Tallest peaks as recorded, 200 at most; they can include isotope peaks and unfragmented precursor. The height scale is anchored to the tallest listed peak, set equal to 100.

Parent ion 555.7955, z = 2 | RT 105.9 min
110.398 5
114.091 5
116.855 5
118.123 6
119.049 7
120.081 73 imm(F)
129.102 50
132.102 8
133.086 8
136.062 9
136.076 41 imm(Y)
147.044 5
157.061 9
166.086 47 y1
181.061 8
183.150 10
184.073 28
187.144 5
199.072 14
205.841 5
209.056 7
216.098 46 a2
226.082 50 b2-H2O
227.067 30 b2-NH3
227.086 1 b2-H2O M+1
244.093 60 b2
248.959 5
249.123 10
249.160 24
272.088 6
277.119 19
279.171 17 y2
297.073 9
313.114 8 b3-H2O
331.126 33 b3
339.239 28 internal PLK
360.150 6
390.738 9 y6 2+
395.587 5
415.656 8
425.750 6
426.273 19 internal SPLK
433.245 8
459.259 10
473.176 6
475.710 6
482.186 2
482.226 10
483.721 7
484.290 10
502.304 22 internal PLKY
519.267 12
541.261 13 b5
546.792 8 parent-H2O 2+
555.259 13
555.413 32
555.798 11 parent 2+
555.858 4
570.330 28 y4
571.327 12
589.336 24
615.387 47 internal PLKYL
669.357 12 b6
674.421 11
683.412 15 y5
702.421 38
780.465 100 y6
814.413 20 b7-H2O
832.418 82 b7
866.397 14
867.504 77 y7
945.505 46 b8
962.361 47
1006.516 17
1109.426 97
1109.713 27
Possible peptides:
#1 NESPLKYLF	0.99
Elemental formula: C53H79N11O15
Protein: Ubiquitin-protein ligase E3A (UBE3A, Q05086)
Position in protein: 742-750
Order taken from the database: N1-E2

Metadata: The sample comes from Homo sapiens. Sample details: material: primary tumor tissue (rectum); clinical group: rectum adenocarcinoma; extract: HLA class I peptides (W6/32 immunoprecipitation). Undigested sample; no protease applied. Instrument used: Orbitrap Ascend.